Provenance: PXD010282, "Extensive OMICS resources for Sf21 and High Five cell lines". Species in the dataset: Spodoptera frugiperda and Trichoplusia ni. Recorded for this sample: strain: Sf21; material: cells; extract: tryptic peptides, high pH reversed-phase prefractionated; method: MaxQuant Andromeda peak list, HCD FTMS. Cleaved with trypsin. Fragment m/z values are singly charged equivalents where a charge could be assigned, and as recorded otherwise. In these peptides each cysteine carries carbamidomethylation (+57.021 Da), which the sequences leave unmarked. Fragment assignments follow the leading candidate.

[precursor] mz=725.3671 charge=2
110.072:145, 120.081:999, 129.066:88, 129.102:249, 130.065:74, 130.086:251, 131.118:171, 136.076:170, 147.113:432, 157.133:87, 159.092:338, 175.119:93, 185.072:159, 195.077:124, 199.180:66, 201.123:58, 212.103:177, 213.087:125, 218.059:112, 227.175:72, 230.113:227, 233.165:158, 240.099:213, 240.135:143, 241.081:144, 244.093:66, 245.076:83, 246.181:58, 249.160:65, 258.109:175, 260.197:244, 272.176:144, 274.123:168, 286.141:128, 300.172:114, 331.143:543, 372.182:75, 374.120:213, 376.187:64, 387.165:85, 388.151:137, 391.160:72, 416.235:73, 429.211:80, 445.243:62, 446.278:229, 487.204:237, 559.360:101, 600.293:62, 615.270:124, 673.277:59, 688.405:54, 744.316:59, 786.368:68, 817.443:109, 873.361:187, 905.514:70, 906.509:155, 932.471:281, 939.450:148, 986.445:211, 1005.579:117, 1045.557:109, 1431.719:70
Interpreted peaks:
120.081,imm. F
129.102,y1-H2O
130.086,y1-NH3
147.113,y1
159.092,imm. W
230.113,a2
240.099,b2-H2O
241.081,b2-NH3
245.076,internal DE
258.109,b2
260.197,y2
272.176,internal LW-CO
300.172,internal LW
374.120,internal DEE
376.187,internal FLD
387.165,b3-H2O
388.151,b3-NH3
429.211,internal ELW
446.278,y3
487.204,internal LDEE
559.360,y4
688.405,y5
744.316,b6-H2O
817.443,y6
873.361,b7-H2O
932.471,y7
986.445,b8-H2O
1045.557,y8
Putative IDs:
1. QEFLDEELWIK | 99%
Modified residues: none; Error: +0.6 ppm; Bonds covered: 9 of 10; Measured neutral mass: 1448.720 Da; Order not fixed by the main ion series: Q1-E2